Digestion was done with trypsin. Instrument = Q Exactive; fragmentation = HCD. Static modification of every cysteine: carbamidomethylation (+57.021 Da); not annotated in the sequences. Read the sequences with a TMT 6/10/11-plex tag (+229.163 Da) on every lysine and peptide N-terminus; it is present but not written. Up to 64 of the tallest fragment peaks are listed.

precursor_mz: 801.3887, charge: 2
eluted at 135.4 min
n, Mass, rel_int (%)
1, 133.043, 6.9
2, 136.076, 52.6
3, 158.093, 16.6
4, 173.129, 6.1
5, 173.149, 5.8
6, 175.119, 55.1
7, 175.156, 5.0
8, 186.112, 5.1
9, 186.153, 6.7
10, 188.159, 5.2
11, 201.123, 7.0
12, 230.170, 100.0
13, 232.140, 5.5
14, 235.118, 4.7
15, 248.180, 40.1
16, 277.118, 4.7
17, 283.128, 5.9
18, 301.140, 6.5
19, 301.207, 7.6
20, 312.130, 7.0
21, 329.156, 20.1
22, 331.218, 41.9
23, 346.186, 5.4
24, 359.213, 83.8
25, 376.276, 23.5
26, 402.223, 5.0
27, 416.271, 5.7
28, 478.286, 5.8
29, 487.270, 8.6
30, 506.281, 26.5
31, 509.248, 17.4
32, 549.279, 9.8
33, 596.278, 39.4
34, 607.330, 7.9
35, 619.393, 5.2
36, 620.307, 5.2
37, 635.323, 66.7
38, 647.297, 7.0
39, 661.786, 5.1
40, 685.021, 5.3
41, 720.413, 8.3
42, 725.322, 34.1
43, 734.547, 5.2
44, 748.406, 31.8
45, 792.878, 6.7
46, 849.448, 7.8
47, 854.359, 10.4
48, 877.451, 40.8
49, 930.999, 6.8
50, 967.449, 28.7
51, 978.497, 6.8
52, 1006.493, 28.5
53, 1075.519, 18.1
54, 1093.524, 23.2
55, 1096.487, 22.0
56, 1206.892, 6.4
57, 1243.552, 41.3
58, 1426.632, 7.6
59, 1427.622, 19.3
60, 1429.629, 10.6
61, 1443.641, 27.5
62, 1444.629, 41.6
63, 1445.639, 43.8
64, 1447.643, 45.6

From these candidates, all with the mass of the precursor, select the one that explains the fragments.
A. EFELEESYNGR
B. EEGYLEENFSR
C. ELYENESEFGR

Which one? A, EFELEESYNGR.

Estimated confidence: firm, 99%
Peaks accounted for:
cleaved tag: 230.170
b1: 359.213
b3: 635.323
y1: 175.119
Imm-Y: 136.076
a1: 331.218
y10: 1243.552
b5: 877.451
y5: 596.278
y6: 725.322
b4: 748.406
y8: 967.449
b6: 1006.493
b2: 506.281
b7: 1093.524
y9: 1096.487
y3-NH3: 329.156
b7-H2O: 1075.519
y4: 509.248
y1-NH3: 158.093
y7: 854.359
a4: 720.413
a3: 607.330
a6: 978.497
prec-NH3^2+: 792.878
a2: 478.286
y2: 232.140
y3: 346.186
internal-FE: 277.118